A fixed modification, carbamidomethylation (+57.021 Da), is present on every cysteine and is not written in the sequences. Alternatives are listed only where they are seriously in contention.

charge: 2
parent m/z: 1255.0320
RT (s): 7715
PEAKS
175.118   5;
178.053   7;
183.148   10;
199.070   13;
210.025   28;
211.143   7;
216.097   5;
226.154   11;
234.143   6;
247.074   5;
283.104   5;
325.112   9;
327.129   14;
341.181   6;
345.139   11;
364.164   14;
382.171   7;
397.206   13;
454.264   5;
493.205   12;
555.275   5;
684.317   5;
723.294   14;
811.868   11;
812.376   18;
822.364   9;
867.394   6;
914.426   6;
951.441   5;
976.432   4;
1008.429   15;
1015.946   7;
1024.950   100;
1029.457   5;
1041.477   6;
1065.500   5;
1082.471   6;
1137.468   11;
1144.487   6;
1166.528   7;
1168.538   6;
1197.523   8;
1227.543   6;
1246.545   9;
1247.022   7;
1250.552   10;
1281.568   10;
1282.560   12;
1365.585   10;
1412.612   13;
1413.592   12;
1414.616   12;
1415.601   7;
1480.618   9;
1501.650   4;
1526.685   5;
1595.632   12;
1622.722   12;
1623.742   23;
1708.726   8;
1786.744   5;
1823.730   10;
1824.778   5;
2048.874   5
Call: N(deam)MVDPKDIDDDLEGEVTEECGK - almost certain, 99%
Mass error: -1.0 ppm
Intensity explained: 48%
Cleavages seen: 17 of 21
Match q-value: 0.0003
Precursor neutral mass: 2508.049 Da
Explained peaks:
y(3): 364.164
y(4): 493.205
y(6): 723.294
y(7): 822.364
y(9): 1008.429
y(10): 1137.468
y(11): 1250.552
y(12): 1365.585
y(13): 1480.618
y(14): 1595.632
y(15): 1708.726
y(16): 1823.730
y(17)(2+): 976.432
y(18): 2048.874
y(18)(2+): 1024.950
y(19)(2+): 1082.471
y(21)(2+): 1197.523
b(2): 247.074
b(8): 914.426
b(9): 1029.457
b(10): 1144.487
b(13): 1501.650
b(16): 1786.744
y(18)-H2O(2+): 1015.946
int. PK: 226.154
int. DPK: 341.181
int. PKDI: 454.264
int. PKDIDD: 684.317

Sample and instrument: Species listed for the study: Homo sapiens and Mus musculus. Enzyme: trypsin. Instrument | Q Exactive.